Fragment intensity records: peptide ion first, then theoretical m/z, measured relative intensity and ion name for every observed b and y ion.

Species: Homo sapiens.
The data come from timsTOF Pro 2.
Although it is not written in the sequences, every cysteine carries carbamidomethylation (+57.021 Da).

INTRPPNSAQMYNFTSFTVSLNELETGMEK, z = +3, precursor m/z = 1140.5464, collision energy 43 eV
[407.196,9321] y3,
[817.891,5000] b14++,
[936.434,4832] y8,
[1035.989,8813] b18++,
[1050.477,4067] y9,
[1250.593,5254] y11,
[1373.663,10000] b12,
[1572.742,5425] b28++

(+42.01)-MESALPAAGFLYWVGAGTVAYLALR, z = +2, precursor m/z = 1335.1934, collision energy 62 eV
[461.170,7593] b4,
[574.254,7686] b5,
[671.307,7964] b6,
[742.344,4353] b7,
[805.493,4260] y7,
[870.403,4629] b9,
[906.541,6294] y8,
[963.562,10000] y9,
[1091.621,4260] y11,
[1190.689,7129] y12

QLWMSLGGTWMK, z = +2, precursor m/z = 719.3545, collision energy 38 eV
[242.150,2351] b2,
[278.153,3340] y2,
[428.229,2126] b3,
[464.233,1754] y3,
[559.270,1288] b4,
[565.280,2146] y4,
[622.302,1885] y5,
[679.323,5562] y6,
[792.407,6157] y7,
[879.439,10000] y8,
[974.476,1008] b9,
[1010.480,3806] y9,
[1196.559,5503] y10,
[1309.643,168] y11

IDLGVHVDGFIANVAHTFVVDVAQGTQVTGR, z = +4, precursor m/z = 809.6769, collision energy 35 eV
[232.140,778] y2,
[331.185,970] y6++,
[333.188,1809] y3,
[342.202,865] b3,
[359.696,551] y7++,
[399.224,1014] b4,
[423.725,1958] y8++,
[432.257,1031] y4,
[459.244,1058] y9++,
[498.292,769] b5,
[508.778,1198] y10++,
[527.272,743] b10++,
[560.315,2771] y5,
[583.814,1058] b11++,
[615.826,857] y12++,
[619.332,979] b12++,
[635.351,629] b6,
[661.363,1897] y6,
[665.360,1119] y13++,
[676.354,970] b13++,
[718.384,10000] y7,
[725.888,516] b14++,
[734.420,673] b7,
[761.407,752] b15++,
[829.936,551] b16++,
[846.443,5444] y8,
[849.446,490] b8,
[857.947,629] y16++,
[880.460,1748] b17++,
[893.466,743] y17++,
[906.468,332] b9,
[917.480,3530] y9,
[953.994,1416] b18++,
[1003.528,1783] b19++,
[1016.548,594] y10,
[1035.540,1433] y20++,
[1053.062,1967] b20++,
[1053.536,420] b10,
[1110.576,4763] b21++,
[1131.575,507] y11,
[1160.110,1748] b22++,
[1166.620,490] b11,
[1195.629,2842] b23++,
[1230.644,481] y12,
[1251.640,454] y24++,
[1259.658,831] b24++,
[1288.169,393] b25++,
[1338.693,454] b26++,
[1450.769,682] b14

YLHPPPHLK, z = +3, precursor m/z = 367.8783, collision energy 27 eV
[397.256,2952] y3,
[414.214,7539] b3,
[494.309,6885] y4,
[591.361,7212] y5,
[608.319,3362] b5,
[688.414,10000] y6

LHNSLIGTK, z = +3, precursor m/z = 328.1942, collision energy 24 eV
[248.160,9692] y2,
[251.150,10000] b2,
[305.182,7847] y3,
[365.193,4460] b3,
[418.266,6460] y4,
[452.225,9229] b4,
[531.350,6460] y5,
[565.309,8154] b5